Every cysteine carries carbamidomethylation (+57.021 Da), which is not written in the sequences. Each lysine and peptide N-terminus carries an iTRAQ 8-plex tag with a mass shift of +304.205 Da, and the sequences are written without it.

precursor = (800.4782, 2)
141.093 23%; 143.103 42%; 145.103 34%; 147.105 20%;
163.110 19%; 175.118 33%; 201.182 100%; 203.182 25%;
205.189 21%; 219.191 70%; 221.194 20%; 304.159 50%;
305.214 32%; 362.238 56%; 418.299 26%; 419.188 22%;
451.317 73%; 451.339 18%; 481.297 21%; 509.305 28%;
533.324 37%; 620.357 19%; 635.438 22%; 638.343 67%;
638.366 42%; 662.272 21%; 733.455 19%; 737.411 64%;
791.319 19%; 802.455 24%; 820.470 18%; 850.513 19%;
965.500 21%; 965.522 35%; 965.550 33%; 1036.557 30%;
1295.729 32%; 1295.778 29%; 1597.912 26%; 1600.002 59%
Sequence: GFEVIDAIK
Assignment confidence: confident
Chemical formula: C60[13C]14H122N16[15N]2O20
Monoisotopic mass: 1598.9493 Da
Precursor mass error: -4.7 ppm
Matched intensity: 26%
Cleavages seen: 6 of 8
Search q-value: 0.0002
Measured neutral mass: 1598.942 Da
Peak labels: y1 451.317, y3 635.438, b2 509.305, b3 638.343, b4 737.411, b6 965.522, b7 1036.557, whole tag 305.214

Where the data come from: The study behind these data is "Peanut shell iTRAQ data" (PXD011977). The sample was taken from Arachis hypogaea. The sample: run type: fraction series; material: shell; extract: high-pH reversed-phase peptide fraction; itraq channels: mixed treatment conditions. Cleavage enzyme: trypsin. Note that the instrument was TripleTOF 5600.